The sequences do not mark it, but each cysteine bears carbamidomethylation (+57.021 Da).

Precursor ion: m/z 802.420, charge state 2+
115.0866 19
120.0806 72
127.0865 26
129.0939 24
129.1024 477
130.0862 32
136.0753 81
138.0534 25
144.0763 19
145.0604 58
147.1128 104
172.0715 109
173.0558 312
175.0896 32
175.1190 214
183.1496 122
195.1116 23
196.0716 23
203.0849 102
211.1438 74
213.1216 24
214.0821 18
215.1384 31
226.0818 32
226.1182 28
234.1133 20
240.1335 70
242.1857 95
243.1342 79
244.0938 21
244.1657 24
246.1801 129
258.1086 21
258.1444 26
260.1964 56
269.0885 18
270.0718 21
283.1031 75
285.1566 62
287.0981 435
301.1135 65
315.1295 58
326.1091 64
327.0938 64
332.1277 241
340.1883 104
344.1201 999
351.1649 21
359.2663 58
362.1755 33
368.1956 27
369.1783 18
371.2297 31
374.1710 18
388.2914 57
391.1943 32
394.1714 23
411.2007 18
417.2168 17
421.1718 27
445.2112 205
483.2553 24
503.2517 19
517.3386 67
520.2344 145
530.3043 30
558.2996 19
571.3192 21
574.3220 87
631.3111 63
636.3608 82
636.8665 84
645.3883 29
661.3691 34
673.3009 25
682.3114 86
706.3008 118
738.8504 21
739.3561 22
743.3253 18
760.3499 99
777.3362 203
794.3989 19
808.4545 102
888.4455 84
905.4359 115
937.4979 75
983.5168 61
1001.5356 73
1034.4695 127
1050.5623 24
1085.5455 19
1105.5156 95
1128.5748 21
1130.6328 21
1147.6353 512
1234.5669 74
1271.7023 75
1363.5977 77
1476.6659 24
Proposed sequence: (+43.01)-ENGLPLEYQEKLK
Conf.: 99%
Not ruled out: none in contention
Mods: carbamylation on the N-terminus
Formula: C71H114N18O24
Calculated mass: 1602.8253 Da
Share of listed intensity explained: 50%
Bonds covered: 11 of 12
Organism: Homo sapiens
Residues whose order the peaks leave open: P5-L6
Peak annotations:
  129.1024 y(1)-H2O
  130.0862 y(1)-NH3
  136.0753 immonium Y
  145.0604 a(1)
  147.1128 y(1)
  173.0558 b(1)
  242.1857 y(2)-H2O
  260.1964 y(2)
  269.0885 b(2)-H2O
  270.0718 b(2)-NH3
  285.1566 internal NGL
  287.0981 b(2)
  326.1091 b(3)-H2O
  327.0938 b(3)-NH3
  340.1883 internal PLE
  344.1201 b(3)
  371.2297 internal EKL
  388.2914 y(3)
  421.1718 internal EYQ
  503.2517 internal PLEY
  517.3386 y(4)
  574.3220 y(9)^2
  631.3111 internal PLEYQ
  645.3883 y(5)
  760.3499 internal PLEYQE
  808.4545 y(6)
  937.4979 y(7)
  1147.6353 y(9)

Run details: Species sampled: Homo sapiens. Digestion enzyme: trypsin. The fragmentation method was HCD.